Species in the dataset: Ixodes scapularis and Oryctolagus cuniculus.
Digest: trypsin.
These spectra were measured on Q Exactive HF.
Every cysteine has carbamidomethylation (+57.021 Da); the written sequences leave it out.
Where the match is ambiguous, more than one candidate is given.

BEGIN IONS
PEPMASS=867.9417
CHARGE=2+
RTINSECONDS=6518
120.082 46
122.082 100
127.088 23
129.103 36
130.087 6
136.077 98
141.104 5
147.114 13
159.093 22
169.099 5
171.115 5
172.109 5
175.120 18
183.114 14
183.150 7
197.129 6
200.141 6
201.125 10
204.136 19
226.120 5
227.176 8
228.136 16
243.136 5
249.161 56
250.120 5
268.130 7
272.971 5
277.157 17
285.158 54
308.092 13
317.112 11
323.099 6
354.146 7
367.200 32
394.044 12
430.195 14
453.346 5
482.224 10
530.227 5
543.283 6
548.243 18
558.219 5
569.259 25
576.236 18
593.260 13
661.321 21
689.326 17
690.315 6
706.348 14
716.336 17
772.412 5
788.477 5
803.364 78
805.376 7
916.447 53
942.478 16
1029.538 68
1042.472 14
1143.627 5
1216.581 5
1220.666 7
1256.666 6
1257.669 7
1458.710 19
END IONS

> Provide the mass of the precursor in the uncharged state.
It comes to 1733.869 Da, via (m/z − 1.00728) × 2.

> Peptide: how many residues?
It contains 15 residues.

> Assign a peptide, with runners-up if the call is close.
LYSDNILISFSDYGK [99%]

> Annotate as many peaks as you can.
120.082 F immonium, 129.103 y(1)-H2O, 130.087 y(1)-NH3, 136.077 Y immonium, 147.114 y(1), 183.114 int IS-H2O, 200.141 int NI-CO, 201.125 int IS, 204.136 y(2), 227.176 int IL, 228.136 int NI, 249.161 a(2), 277.157 b(2), 317.112 int SDN, 367.200 y(3), 430.195 int SDNI, 482.224 y(4), 569.259 y(5), 576.236 b(5)-NH3, 593.260 b(5), 689.326 b(6)-NH3, 706.348 b(6), 716.336 y(6), 803.364 y(7), 916.447 y(8), 1029.538 y(9), 1256.666 y(11), 1257.669 y(11) iso1, 1458.710 y(13)

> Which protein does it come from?
F-ATPase gamma subunit (A0A4D5S7D6, Ixodes scapularis), residues 178 to 192 (shared; other genes: 1).

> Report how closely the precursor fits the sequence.
The calculated m/z equals 867.9329; accordingly, the error equals +10.2 ppm.